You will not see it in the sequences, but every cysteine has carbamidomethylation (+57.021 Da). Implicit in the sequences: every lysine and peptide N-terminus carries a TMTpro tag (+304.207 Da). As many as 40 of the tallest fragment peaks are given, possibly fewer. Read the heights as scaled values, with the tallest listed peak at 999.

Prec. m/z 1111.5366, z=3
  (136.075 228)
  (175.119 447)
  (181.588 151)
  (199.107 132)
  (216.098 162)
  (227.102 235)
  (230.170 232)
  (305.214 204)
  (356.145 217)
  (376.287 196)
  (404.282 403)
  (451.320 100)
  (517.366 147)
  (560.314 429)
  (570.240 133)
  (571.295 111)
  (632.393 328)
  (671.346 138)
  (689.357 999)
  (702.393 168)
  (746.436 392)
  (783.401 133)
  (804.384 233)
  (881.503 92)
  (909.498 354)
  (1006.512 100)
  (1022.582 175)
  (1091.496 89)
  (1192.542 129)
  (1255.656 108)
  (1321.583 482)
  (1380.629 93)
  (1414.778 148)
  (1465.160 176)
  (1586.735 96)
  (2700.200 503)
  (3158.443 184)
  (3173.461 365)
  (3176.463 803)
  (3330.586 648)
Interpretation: VLDNYLTSPLPEEVDETSAEDEGISQR with a sodium ion in place of a proton (+21.982 Da) (unlocalised) - strong, 90%
Protein: Chloride intracellular channel protein 1 (Clic1, Q9Z1Q5)
Protein's organism: Mus musculus
Labelled peaks:
| m/z | ion |
|---|---|
| 175.119 | y1 |
| 560.314 | y5 |
| 689.357 | y6 |
| 804.384 | y7 |
| 1091.496 | y10 |
| 1192.542 | y11 |
| 1321.583 | y12 |
| 1465.160 | y26++ |
| 404.282 | b1 |
| 517.366 | b2 |
| 632.393 | b3 |
| 746.436 | b4 |
| 909.498 | b5 |
| 1022.582 | b6 |
| 671.346 | y6-H2O |
| 376.287 | a1 |
| 881.503 | a5 |
| 216.098 | int(SQ) |
| 136.075 | imm(Y) |
| 305.214 | intact tag |

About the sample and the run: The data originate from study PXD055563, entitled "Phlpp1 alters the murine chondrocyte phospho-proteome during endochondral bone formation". Origin (species): Mus musculus. Recorded for this sample: material: chondrocytes; extract: total protein (unenriched); fraction: 06. The peptides result from digestion with trypsin. Mass spectrometer used: Orbitrap Fusion Lumos.